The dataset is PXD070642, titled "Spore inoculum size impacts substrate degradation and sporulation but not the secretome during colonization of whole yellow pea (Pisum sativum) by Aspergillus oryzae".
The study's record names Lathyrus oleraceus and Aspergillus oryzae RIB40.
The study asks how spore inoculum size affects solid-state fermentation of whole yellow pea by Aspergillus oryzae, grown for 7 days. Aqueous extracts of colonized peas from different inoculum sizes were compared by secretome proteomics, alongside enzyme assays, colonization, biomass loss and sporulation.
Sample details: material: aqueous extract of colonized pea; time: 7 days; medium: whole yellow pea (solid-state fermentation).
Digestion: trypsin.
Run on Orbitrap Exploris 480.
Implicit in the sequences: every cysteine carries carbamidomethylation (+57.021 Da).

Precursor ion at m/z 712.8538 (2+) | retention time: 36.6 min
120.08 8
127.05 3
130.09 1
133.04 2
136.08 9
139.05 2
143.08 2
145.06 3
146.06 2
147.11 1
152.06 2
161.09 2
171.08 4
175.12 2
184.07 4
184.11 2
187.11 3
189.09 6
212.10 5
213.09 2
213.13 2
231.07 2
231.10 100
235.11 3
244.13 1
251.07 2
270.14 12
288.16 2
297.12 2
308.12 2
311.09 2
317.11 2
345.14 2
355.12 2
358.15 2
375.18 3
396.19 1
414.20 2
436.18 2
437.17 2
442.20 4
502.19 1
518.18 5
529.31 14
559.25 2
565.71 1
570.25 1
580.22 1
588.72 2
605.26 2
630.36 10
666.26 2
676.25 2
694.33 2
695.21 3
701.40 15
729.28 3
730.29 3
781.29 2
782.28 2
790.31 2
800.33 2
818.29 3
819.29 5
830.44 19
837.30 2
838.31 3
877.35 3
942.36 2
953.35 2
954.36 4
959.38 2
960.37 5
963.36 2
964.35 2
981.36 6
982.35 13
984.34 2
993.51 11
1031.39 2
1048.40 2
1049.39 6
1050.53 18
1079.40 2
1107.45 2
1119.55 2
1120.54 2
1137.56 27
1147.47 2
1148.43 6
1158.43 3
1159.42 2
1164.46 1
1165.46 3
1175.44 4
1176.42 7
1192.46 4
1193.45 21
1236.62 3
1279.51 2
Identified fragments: 175.12 [y1 +R], 529.31 [y5], 630.36 [y6 +T], 701.40 [y7 +A], 830.44 [y8 +E], 993.51 [y9 +Y], 1050.53 [y10 +G], 1137.56 [y11 +S], 1236.62 [y12 +V], 189.09 [b2 +ST], 288.16 [b3 +V], 375.18 [b4 +S], 1119.55 [y11-H2O], 1120.54 [y11-NH3], 171.08 [b2-H2O], 270.14 [b3-H2O], 414.20 [b5-H2O], 161.09 [a2], 244.13 [int. VSG], 308.12 [int. SGY], 136.08 [imm(Y)]
Possible sequences:
1. STVSGYEATPSGLR	99%
Modified residues: none | Elemental formula: C60H97N17O23 | Bond coverage: 9 of 13 | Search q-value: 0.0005 | From protein: Malate dehydrogenase (AO090005000438, Q2USG3) | Taxon: Aspergillus oryzae | Measured neutral mass: 1423.693 Da | Specificity: one end was not made by the enzyme